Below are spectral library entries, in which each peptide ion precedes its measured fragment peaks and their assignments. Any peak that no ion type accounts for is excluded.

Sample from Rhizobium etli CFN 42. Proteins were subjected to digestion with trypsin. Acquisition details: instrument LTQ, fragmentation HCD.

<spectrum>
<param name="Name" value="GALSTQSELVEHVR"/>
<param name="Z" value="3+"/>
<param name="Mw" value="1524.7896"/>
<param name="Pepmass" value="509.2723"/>
<mzs>110.072 129.067 175.120 242.151 274.189 411.248 484.764 539.788 540.289 548.793 590.310 599.318 633.828 634.326 639.361 642.833 699.377 752.444 881.489 968.519 1079.555 1096.579</mzs>
<intensities>139 229 505 176 136 283 222 268 925 268 138 386 130 170 549 692 161 554 303 999 115 179</intensities>
<annotation>"immonium H" "b2" "y1" "b3" "y2" "y3" "y8 2+" "y9-H2O 2+" "y4" "y9 2+" "y10-H2O 2+" "y10 2+" "y11-H2O 2+" "y11-NH3 2+" "y5" "y11 2+" "y12 2+" "y6" "y7" "y8" "y9-NH3" "y9"</annotation>
</spectrum>
Probability: 99%

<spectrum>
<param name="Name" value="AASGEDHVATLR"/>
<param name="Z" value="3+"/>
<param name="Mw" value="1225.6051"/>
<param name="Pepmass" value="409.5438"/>
<mzs>110.072 115.087 143.082 158.093 175.120 288.203 348.713 389.252 406.226 460.290 461.743 490.255 499.259 533.769 542.775 559.359 578.292 696.419 811.448 997.510</mzs>
<intensities>355 722 373 160 999 107 372 166 187 910 130 93 330 174 645 737 135 319 191 76</intensities>
<annotation>"immonium H" "a2" "b2" "y1-NH3" "y1" "y2" "y6 2+" "y3" "y7 2+" "y4" "y8-H2O 2+" "y9-H2O 2+" "y9 2+" "y10-H2O 2+" "y10 2+" "y5" "y11 2+" "y6" "y7" "y9"</annotation>
</spectrum>
Probability: 99%